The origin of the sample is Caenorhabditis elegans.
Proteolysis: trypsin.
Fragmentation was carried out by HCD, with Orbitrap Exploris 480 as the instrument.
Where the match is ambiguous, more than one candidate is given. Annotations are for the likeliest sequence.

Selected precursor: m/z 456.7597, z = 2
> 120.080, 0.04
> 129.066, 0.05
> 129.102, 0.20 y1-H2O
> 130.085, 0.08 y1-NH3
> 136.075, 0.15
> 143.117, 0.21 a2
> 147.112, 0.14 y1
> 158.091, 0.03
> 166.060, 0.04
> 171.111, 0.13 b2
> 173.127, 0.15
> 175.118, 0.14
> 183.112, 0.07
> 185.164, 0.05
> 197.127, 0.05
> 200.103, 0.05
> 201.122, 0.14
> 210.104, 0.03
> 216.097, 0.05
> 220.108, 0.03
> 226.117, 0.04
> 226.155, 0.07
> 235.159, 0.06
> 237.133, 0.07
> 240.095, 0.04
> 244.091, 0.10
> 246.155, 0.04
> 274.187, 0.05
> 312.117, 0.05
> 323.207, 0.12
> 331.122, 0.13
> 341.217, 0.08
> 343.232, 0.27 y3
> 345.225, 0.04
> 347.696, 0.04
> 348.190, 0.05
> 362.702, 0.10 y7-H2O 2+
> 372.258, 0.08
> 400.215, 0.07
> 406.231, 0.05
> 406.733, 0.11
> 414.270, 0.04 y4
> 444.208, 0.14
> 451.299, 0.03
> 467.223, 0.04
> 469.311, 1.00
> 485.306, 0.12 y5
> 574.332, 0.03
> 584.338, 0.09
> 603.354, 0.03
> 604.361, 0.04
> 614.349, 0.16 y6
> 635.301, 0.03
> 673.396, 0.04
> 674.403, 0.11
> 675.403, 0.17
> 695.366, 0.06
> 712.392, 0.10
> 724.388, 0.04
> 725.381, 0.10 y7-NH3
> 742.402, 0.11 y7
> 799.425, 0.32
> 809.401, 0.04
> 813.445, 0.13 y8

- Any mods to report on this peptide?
  No.

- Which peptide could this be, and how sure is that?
  VAQEAAPVK (prob. 99%)

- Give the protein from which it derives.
  Myb-binding protein 1A-like protein (CELE_R02F2.7, Q21649), residues 424 to 432.

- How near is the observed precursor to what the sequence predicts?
  Against the calculated m/z of 456.7611, the error is -3.0 ppm.

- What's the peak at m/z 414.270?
  The peak at m/z 414.270 belongs to y4, i.e. the last 4 residues (APVK), charge 1+.